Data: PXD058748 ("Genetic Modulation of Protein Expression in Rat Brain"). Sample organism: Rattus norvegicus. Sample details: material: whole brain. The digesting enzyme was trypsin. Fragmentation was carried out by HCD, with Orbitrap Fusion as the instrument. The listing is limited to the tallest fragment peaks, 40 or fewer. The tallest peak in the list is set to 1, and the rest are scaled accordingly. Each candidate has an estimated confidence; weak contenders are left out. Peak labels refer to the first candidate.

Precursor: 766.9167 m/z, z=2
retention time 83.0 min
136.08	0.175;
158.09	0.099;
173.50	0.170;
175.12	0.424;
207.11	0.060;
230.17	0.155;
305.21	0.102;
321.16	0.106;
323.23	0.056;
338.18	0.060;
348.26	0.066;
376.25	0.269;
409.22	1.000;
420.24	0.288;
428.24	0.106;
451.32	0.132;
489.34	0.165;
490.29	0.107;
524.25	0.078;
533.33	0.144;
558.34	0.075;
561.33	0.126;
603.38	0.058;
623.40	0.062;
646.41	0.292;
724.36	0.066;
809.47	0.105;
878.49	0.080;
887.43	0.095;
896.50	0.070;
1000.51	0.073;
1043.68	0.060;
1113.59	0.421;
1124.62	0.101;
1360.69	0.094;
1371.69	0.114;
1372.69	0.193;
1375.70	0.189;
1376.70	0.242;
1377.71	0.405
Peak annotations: 175.12: y(1) +R, 338.18: y(2) +Y, 409.22: y(3) +A, 524.25: y(4) +D, 724.36: y(6) +SI, 887.43: y(7) +Y, 1000.51: y(8) +L, 1113.59: y(9) +L, 420.24: b(1) +(tmtpro)-D, 533.33: b(2) +L, 646.41: b(3) +L, 809.47: b(4) +Y, 896.50: b(5) +S, 1124.62: b(7) +ID, 158.09: y(1)-17, 321.16: y(2)-17, 878.49: b(5)-18, 136.08: Imm-Y, 305.21: whole tag
Proposed sequence: (tmtpro)-DLLYSIDAYR 99%
Mods: a TMTpro tag on the N-terminus
Chemical formula: C64[13C]7H110N14[15N]2O21
Monoisotopic mass: 1531.8207 Da
Precursor error: -1.2 ppm
Matched intensity: 57%
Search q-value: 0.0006
Precursor neutral mass: 1531.819 Da